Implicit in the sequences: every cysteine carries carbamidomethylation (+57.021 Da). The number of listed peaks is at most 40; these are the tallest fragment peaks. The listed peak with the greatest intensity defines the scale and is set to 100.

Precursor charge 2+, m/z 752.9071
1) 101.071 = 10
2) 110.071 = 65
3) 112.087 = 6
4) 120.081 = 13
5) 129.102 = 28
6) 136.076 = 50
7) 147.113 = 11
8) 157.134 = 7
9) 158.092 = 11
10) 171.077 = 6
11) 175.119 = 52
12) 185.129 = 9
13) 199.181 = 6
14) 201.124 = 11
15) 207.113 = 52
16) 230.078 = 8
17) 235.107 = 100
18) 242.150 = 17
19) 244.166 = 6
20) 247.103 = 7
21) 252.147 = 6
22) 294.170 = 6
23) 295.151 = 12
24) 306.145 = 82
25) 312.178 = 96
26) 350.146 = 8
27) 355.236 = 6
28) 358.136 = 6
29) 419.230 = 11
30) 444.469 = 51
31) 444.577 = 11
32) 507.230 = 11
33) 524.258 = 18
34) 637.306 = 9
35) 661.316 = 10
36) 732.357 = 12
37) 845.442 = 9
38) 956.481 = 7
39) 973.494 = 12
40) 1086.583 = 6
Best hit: AYALIQIAHPDHR (0.99)
Calculated monoisotopic mass: 1503.7946 Da
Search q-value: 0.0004
Neutral mass: 1503.800 Da
Residues the ladder does not order: A1-Y2, P10-D11
Identified fragments: y1 (175.119), y2 (312.178), y4 (524.258), y5 (661.316), y6 (732.357), y7 (845.442), y8 (973.494), y9 (1086.583), b2 (235.107), b3 (306.145), b4 (419.230), y1-NH3 (158.092), y2-H2O (294.170), y2-NH3 (295.151), y4-NH3 (507.230), a2 (207.113), internal-AL-CO (157.134), internal-AL (185.129), internal-IQ (242.150), internal-HPD (350.146), internal-LIQ (355.236), imm Q (101.071), imm H (110.071), imm R-NH3 (112.087), imm Y (136.076)

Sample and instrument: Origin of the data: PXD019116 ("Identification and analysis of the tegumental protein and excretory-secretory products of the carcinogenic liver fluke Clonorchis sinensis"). The study covers Rattus norvegicus and Clonorchis sinensis. The sample: time: adult stage. enzyme=trypsin. Measurements were performed with LTQ Orbitrap Elite as the instrument.